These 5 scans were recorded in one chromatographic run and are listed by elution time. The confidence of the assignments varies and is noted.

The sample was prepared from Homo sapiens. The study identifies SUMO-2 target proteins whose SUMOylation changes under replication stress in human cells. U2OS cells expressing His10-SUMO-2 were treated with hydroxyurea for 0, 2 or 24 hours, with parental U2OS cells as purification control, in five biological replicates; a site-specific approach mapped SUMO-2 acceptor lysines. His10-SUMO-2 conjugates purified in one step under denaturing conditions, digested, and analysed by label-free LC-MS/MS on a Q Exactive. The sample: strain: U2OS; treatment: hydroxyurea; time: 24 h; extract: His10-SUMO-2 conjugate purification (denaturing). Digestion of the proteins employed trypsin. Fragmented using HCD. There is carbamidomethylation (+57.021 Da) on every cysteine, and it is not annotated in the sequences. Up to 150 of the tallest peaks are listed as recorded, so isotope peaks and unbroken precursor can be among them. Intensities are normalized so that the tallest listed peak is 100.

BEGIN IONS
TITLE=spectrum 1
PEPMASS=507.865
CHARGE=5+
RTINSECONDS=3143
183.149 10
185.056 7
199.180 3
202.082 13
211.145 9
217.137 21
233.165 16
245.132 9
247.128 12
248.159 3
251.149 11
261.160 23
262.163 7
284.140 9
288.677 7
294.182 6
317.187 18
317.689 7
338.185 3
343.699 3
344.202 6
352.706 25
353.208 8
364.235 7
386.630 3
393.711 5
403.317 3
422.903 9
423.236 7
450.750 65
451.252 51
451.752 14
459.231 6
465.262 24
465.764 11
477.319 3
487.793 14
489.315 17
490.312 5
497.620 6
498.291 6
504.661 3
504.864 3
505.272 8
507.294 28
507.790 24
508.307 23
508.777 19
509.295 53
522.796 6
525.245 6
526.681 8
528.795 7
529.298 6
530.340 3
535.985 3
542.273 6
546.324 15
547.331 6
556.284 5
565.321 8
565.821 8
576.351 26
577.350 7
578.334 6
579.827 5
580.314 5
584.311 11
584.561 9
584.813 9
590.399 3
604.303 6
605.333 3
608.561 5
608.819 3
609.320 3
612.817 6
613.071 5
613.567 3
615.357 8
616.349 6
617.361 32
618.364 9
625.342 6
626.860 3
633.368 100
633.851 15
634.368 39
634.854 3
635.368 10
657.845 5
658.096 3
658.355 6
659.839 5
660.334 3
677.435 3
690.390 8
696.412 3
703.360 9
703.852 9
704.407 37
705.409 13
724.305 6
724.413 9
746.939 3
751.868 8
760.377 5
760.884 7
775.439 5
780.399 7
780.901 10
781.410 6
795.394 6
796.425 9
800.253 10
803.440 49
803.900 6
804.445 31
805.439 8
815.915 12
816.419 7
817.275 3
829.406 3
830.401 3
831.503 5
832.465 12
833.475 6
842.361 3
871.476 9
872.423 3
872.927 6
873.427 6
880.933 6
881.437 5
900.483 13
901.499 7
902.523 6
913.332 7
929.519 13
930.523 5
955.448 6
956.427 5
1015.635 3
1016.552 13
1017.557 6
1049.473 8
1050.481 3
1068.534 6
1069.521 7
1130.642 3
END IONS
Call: SNCSHCALLLLHLSPGAAGSSRVK [99%]
Peak annotations:
b2-NH3 185.056
b2 202.082
int(LH) 251.149
y5^2 288.677
y6^2 317.187
y6^2 M+1 317.689
int(HLS) 338.185
y7-H2O^2 343.699
y7^2 352.706
y7^2 M+1 353.208
int(LLH) 364.235
y13^3 422.903
y13^3 M+1 423.236
y10^2 465.262
y10^2 M+1 465.764
int(LLLH) 477.319
y4 489.315
y15^3 498.291
y16^3 535.985
y12^2 565.321
y12^2 M+1 565.821
y5 576.351
y5 M+1 577.350
y6-H2O 615.357
y13-NH3^2 625.342
y6 633.368
y13^2 633.851
y6 M+1 634.368
y6 M+2 635.368
y14^2 690.390
y7 704.407
y7 M+1 705.409
y15^2 746.939
b13-NH3^2 751.868
b13^2 760.377
b13^2 M+1 760.884
y8 775.439
b7-NH3 800.253
b14^2 803.900
b7 817.275
y9 832.465
y9 M+1 833.475
b16-NH3^2 872.423
b16^2 880.933
b16^2 M+1 881.437
b8-NH3 913.332
y10 929.519
y10 M+1 930.523
y11 1016.552
y11 M+1 1017.557

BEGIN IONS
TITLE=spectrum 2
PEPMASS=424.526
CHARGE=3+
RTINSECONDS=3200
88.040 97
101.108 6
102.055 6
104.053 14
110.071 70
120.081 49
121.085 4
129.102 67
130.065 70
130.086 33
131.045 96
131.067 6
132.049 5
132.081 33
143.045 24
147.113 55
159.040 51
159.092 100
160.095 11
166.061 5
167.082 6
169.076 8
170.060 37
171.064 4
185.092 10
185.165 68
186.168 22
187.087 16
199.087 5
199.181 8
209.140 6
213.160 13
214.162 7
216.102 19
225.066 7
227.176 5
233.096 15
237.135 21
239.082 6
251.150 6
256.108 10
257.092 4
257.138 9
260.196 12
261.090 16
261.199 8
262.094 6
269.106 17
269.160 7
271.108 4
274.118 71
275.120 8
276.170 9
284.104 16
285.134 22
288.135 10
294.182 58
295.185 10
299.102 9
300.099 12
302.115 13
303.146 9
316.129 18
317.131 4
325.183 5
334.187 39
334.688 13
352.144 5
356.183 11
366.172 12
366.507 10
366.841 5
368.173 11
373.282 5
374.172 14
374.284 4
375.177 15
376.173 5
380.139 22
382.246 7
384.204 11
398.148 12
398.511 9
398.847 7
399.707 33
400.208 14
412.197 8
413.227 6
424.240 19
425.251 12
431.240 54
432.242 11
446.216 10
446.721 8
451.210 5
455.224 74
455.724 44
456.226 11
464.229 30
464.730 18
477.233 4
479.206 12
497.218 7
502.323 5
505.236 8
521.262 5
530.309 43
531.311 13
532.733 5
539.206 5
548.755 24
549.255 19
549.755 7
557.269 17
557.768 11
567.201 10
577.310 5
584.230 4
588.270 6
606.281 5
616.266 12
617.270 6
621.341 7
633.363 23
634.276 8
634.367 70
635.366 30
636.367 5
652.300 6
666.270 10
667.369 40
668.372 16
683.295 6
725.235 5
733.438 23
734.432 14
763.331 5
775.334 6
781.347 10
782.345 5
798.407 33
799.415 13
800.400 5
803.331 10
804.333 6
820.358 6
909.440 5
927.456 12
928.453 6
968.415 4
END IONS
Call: [Carbamyl]-DWEMHVHFK [99%]
Peak annotations:
immonium D 88.040
immonium K 101.108
immonium E 102.055
immonium M 104.053
immonium H 110.071
immonium F 120.081
immonium F M+1 121.085
y1-H2O 129.102
y1-NH3 130.086
a1 131.045
a1 M+1 132.049
y1 147.113
b1 159.040
immonium W 159.092
immonium W M+1 160.095
int(HV-CO) 209.140
int(EM-CO) 233.096
int(HV) 237.135
int(HF-CO) 257.138
int(EM) 261.090
int(EM) M+1 262.094
int(MH) 269.106
y2-H2O 276.170
int(HF) 285.134
int(WE-CO) 288.135
y2 294.182
y2 M+1 295.185
int(WE) 316.129
int(WE) M+1 317.131
y5^2 334.187
y5^2 M+1 334.688
int(MHV) 368.173
int(EMH-H2O) 380.139
int(VHF) 384.204
int(EMH) 398.148
y6^2 399.707
y6^2 M+1 400.208
y3-H2O 413.227
y3 431.240
y3 M+1 432.242
y7-H2O^2 455.224
y7-H2O^2 M+1 455.724
y7-H2O^2 M+2 456.226
y7^2 464.229
y7^2 M+1 464.730
int(EMHV) 497.218
int(MHVH) 505.236
int(HVHF) 521.262
y4 530.309
y4 M+1 531.311
y8-NH3^2 548.755
y8-NH3^2 M+1 549.255
y8-NH3^2 M+2 549.755
y8^2 557.269
y8^2 M+1 557.768
int(WEMH) 584.230
y5 667.369
y5 M+1 668.372
y6 798.407
y6 M+1 799.415
y7-H2O 909.440
y7 927.456
y7 M+1 928.453

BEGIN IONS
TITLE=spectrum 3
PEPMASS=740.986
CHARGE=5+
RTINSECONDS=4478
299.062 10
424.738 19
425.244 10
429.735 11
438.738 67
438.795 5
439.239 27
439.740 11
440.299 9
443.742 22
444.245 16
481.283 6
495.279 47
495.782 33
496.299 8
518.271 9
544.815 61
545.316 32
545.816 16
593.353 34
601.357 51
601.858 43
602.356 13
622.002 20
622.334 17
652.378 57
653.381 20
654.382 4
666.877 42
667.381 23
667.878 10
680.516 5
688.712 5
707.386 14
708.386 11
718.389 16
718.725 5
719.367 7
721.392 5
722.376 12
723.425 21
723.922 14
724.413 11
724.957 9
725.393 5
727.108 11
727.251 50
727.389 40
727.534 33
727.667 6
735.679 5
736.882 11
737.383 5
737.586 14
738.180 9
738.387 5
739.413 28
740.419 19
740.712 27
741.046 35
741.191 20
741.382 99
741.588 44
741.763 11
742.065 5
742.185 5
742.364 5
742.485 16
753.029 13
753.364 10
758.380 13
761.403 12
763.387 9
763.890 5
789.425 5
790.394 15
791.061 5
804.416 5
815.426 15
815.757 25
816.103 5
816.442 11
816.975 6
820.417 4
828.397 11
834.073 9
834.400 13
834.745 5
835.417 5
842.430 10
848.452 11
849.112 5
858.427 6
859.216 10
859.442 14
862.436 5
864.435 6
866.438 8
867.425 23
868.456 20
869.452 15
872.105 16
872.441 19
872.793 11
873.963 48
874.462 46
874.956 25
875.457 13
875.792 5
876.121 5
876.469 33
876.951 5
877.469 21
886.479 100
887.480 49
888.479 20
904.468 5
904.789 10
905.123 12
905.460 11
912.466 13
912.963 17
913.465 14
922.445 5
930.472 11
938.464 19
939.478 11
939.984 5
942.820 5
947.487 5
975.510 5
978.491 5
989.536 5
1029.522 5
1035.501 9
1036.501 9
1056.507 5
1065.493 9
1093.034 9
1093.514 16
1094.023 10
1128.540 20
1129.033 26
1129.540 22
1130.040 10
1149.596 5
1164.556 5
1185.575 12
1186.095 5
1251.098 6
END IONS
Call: RLGIPDSHIVLMLADDMACNPRNPKPATVFSHK [99%]
Peak annotations:
b8-H2O^2 429.735
b8^2 438.738
b8^2 M+1 439.239
b8^2 M+2 439.740
b4 440.299
y8^2 443.742
y8^2 M+1 444.245
b9^2 495.279
b9^2 M+1 495.782
int(RNPK) 496.299
y4 518.271
b10^2 544.815
b10^2 M+1 545.316
b10^2 M+2 545.816
int(PRNPK) 593.353
b11^2 601.357
b11^2 M+1 601.858
b11^2 M+2 602.356
b6 652.378
b6 M+1 653.381
b6 M+2 654.382
b12^2 666.877
b12^2 M+1 667.381
b12^2 M+2 667.878
y6 718.389
b7-H2O 721.392
b7-NH3 722.376
b13^2 723.425
b13^2 M+1 723.922
precursor-NH3^5 737.586
y7 789.425
y21^3 790.394
b15^2 816.442
y22^3 834.073
y22^3 M+1 834.400
b8-NH3 859.442
b16^2 873.963
b16^2 M+1 874.462
b16^2 M+2 874.956
b16^2 M+3 875.457
b8 876.469
y15^2 876.951
b8 M+1 877.469
y8 886.479
y8 M+1 887.480
y8 M+2 888.479
y24^3 904.789
y24^3 M+1 905.123
y24^3 M+2 905.460
y16^2 912.466
y16^2 M+1 912.963
y16^2 M+2 913.465
b17-H2O^2 930.472
y18^2 1035.501
y20^2 1128.540
y20^2 M+1 1129.033
y20^2 M+2 1129.540
y20^2 M+3 1130.040

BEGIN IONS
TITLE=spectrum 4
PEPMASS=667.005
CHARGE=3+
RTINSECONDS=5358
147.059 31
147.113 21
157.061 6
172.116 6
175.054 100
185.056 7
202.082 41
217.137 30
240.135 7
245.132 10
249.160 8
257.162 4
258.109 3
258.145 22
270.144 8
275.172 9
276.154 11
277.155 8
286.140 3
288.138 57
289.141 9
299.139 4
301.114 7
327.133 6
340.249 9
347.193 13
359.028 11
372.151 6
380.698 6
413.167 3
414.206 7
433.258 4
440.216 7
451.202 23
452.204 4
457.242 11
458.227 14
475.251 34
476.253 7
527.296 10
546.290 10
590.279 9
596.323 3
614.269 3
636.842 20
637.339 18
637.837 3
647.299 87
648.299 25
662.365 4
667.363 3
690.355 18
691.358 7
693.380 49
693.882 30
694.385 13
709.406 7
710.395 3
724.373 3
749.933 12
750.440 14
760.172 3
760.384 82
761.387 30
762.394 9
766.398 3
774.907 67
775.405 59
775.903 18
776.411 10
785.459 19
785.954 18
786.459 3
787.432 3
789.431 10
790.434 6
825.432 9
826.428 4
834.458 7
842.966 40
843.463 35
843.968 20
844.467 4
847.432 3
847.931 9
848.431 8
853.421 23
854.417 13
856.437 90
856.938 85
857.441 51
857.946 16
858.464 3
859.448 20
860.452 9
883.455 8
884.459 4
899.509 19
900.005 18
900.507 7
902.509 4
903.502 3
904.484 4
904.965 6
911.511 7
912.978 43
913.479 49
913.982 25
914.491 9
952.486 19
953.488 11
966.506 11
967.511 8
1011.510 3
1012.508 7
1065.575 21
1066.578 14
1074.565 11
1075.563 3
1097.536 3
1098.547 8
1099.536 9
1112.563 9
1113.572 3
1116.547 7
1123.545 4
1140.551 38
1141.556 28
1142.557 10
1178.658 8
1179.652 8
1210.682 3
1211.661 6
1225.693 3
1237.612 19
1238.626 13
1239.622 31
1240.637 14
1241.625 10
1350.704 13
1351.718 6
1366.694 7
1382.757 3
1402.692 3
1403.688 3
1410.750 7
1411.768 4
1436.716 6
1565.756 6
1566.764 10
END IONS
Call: [Carbamyl]-MLYYLRQEVIGDQAEK [99%]
Peak annotations:
a1 147.059
y1 147.113
b1 175.054
int(LY-CO) 249.160
int(QE) 258.109
y2-H2O 258.145
y2 276.154
int(LY) 277.155
int(IGD) 286.140
b2 288.138
b2 M+1 289.141
int(YY-CO) 299.139
int(GDQ) 301.114
int(YY) 327.133
y3 347.193
int(GDQA) 372.151
y7^2 380.698
int(RQE) 414.206
int(YLR) 433.258
int(LYY) 440.216
b3 451.202
b3 M+1 452.204
y4-H2O 457.242
y4-NH3 458.227
y4 475.251
y4 M+1 476.253
int(LRQE) 527.296
y5 590.279
int(YYLR) 596.323
b4 614.269
y6 647.299
y6 M+1 648.299
y12^2 693.380
y12^2 M+1 693.882
y12^2 M+2 694.385
y7 760.384
y7 M+1 761.387
y7 M+2 762.394
y13-NH3^2 766.398
y13^2 774.907
y13^2 M+1 775.405
y13^2 M+2 775.903
y13^2 M+3 776.411
y14-H2O^2 847.432
y14-NH3^2 847.931
y14-NH3^2 M+1 848.431
b14-H2O^2 853.421
y14^2 856.437
y14^2 M+1 856.938
y14^2 M+2 857.441
y14^2 M+3 857.946
y8 859.448
y8 M+1 860.452
b6 883.455
b6 M+1 884.459
y15^2 912.978
y15^2 M+1 913.479
y15^2 M+2 913.982
y15^2 M+3 914.491
b7 1011.510
y10-H2O 1098.547
y10-NH3 1099.536
a8 1112.563
a8 M+1 1113.572
y10 1116.547
b8 1140.551
b8 M+1 1141.556
b8 M+2 1142.557
b9 1239.622

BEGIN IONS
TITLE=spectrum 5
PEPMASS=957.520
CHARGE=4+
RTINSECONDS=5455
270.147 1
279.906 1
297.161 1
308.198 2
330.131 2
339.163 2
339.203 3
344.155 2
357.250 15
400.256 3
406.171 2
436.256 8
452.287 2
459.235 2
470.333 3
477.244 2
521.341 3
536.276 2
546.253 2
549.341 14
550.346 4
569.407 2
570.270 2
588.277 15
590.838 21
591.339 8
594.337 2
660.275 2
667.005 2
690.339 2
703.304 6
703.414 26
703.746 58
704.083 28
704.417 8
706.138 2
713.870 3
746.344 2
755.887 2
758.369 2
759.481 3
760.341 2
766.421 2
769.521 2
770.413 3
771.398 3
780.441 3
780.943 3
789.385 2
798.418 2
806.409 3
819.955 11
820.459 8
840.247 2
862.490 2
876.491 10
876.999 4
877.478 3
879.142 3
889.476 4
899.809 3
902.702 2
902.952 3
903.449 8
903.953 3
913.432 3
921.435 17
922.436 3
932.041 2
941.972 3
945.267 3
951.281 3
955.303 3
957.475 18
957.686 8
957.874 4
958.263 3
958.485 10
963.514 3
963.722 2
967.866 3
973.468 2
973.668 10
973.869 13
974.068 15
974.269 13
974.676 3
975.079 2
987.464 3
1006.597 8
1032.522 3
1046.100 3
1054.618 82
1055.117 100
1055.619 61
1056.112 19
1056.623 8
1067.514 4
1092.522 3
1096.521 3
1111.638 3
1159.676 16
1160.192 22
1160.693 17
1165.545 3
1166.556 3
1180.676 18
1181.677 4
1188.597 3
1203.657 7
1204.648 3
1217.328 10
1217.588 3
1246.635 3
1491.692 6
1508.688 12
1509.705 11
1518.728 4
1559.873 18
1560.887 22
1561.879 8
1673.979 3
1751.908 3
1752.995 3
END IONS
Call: LSSSFGNLDPFGTGQPLPPLQIPQQTAQHSIVLPLK via the M+1 peak [75%] / LSSSFGNLDPFGTGQPLPPLQIPQQ[Deamidated]TAQHSIVLPLK [5%] / LSSSFGNLDPFGTGQPLPPLQIPQ[Deamidated]QTAQHSIVLPLK [5%] / LSSSFGNLDPFGTGQPLPPLQIPQQTAQ[Deamidated]HSIVLPLK [5%]
Peak annotations, assuming the first:
b3-H2O 270.147
int(PLP) 308.198
int(QPL) 339.203
int(GTGQ) 344.155
y3 357.250
int(SFGN) 406.171
int(QPLP) 436.256
int(PLQI) 452.287
y4 470.333
int(PPLQI) 549.341
int(PPLQI) M+1 550.346
y5 569.407
int(PFGTGQ) 588.277
y19^3 703.414
y19^3 M+1 703.746
y19^3 M+2 704.083
y19^3 M+3 704.417
y7 769.521
y14^2 780.441
y14^2 M+1 780.943
b8-NH3 789.385
b8 806.409
b9 921.435
b9 M+1 922.436
y19-NH3^2 1046.100
y19^2 1054.618
y19^2 M+1 1055.117
y19^2 M+2 1055.619
y19^2 M+3 1056.112
y21^2 1159.676
b11 1165.545
b11 M+1 1166.556
b15-NH3 1491.692
b15 1508.688
y14 1559.873
y14 M+1 1560.887
y14 M+2 1561.879